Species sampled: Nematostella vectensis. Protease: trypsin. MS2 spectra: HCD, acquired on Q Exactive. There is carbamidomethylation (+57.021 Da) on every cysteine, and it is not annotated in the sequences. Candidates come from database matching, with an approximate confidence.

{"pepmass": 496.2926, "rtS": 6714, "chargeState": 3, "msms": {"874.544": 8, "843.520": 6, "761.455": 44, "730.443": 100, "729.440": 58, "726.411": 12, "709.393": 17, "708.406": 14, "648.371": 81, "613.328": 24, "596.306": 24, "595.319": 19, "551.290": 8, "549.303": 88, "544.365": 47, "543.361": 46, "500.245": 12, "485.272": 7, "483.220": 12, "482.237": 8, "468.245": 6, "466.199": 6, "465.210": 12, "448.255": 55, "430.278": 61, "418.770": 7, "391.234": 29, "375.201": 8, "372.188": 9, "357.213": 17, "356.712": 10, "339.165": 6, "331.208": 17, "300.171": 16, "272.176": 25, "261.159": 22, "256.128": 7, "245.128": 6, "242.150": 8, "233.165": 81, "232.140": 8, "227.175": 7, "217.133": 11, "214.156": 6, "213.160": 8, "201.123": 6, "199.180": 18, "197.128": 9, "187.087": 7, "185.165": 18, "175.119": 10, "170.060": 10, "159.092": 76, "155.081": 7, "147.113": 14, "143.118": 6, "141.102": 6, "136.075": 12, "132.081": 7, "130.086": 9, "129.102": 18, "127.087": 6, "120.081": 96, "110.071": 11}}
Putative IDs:
* QLNSGLLLVTGPFK: near certain
PTMs: none
Formula: C69H115N17O19
Mass error: +0.3 ppm
Bond coverage: 9 of 13
Protein: Large ribosomal subunit protein eL6 (NEMVEDRAFT_v1g236919, A7S4S4)
Taxon: Nematostella vectensis
Order taken from the database: Q1-L2, N3-G5, P12-F13
Peak assignments:
imm. F	120.08
y5	549.30
y6	648.37
y4	448.26
y7	761.46
y3	391.23
b6-NH3	596.31
b6	613.33
b6-H2O	595.32
int LL-CO	199.18
int LV-CO	185.17
y1-H2O	129.10
b7-NH3	709.39
b7-H2O	708.41
y1	147.11
b7	726.41
b5-NH3	483.22
b5	500.25
int PF-CO	217.13
y1-NH3	130.09
int LNSG	372.19
int LV	213.16
y8	874.54
b5-H2O	482.24
b2	242.15
int LL	227.18
int GP	155.08
int TGP	256.13
int VT	201.12
b3-NH3	339.17
int PF	245.13
int GP-CO	127.09
a2	214.16
Further peaks fit a co-eluting peptide: FLWIVVGR (2+, m/z 495.30): y1 175.12, y2 232.14, b2 261.16, y3 331.21, y4 430.28, y5 543.36, y6 729.44